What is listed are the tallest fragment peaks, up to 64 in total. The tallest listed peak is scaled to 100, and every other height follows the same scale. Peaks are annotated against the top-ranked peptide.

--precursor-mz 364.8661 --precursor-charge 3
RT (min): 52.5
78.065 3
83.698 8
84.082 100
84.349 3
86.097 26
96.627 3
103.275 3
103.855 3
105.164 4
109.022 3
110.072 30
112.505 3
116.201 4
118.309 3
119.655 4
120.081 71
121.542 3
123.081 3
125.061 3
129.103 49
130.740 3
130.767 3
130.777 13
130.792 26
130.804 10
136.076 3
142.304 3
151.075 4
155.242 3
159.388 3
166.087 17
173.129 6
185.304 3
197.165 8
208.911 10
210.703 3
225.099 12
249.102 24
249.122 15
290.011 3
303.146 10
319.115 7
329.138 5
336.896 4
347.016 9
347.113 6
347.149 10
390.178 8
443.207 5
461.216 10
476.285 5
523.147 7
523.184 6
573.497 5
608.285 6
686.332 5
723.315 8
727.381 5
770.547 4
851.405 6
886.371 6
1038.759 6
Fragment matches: y1 +F 166.087 | y2 +H 303.146 | y3 +S 390.178 | y4 +A 461.216 | y5 +F 608.285 | y6 +D 723.315 | y7 +K 851.405 | y4-H2O 443.207 | imm(K-NH3) 84.082 | imm(L/I) 86.097 | imm(H) 110.072 | imm(F) 120.081
What it could be:
- KIKDFASHF - confident, 99%
Chemical formula: C52H77N13O13 | Calculated mass: 1091.5764 Da | Matched intensity: 46% | Bonds covered: 7 of 8 | Species: Homo sapiens | Order taken from the database: K1-I2

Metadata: The sample material stems from Homo sapiens. Sample conditions: material: leukemic blasts; clinical group: acute myeloid leukemia; extract: MHC class I peptides. Keep in mind that nobody digested this sample with a protease before measuring it. The peptides were measured on Q Exactive HF.